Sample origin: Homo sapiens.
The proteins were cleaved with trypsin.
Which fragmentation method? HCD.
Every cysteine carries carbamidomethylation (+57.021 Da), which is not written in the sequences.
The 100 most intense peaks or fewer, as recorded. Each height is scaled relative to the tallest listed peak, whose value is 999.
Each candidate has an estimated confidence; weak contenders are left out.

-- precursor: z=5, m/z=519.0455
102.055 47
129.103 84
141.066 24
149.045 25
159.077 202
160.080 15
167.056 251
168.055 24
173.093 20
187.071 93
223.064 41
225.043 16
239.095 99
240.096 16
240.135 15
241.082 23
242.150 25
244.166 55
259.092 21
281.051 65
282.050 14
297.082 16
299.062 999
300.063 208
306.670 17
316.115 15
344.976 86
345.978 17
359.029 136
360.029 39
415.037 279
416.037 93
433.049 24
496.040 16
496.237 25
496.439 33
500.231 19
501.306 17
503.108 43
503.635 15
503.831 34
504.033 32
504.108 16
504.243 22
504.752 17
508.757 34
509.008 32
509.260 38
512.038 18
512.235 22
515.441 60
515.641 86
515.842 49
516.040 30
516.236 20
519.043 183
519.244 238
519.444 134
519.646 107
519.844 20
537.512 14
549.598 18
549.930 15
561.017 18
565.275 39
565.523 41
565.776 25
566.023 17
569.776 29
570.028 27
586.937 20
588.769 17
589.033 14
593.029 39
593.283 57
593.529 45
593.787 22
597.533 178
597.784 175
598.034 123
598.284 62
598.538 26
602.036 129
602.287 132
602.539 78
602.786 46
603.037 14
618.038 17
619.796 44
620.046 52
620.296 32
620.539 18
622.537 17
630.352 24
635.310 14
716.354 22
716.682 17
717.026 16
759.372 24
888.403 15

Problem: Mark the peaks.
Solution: y2+ at 244.166, y4+ at 501.306, y5+ at 630.352, y13+++ at 549.598, y14++ at 888.403, y15+++ at 635.310, y17+++ at 716.354, y18+++ at 759.372, y20^5 at 496.040, b2+ at 187.071, b3+ at 316.115, y1-H2O+ at 129.103, y4-H2O++ at 242.150, y5-H2O++ at 306.670, y8-H2O++ at 500.231, a2+ at 159.077, prec-H2O^5 at 515.441, prec-NH3^5 at 515.641, prec^5 at 519.043, Imm-E at 102.055, a2+ isotope at 160.080, y20^5 isotope at 496.237, y20^5 2nd isotope at 496.439, prec-NH3^5 isotope at 515.842, prec-NH3^5 2nd isotope at 516.040, prec-NH3^5 3rd isotope at 516.236, prec^5 isotope at 519.244, prec^5 2nd isotope at 519.444, prec^5 3rd isotope at 519.646, y13+++ isotope at 549.930

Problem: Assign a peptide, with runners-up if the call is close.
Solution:
* DAEEN(+0.98)KKEDKEKEEEEEEKPK, highly likely
* DAEENKKEDKEKEEEEEEKPK at M+1, less likely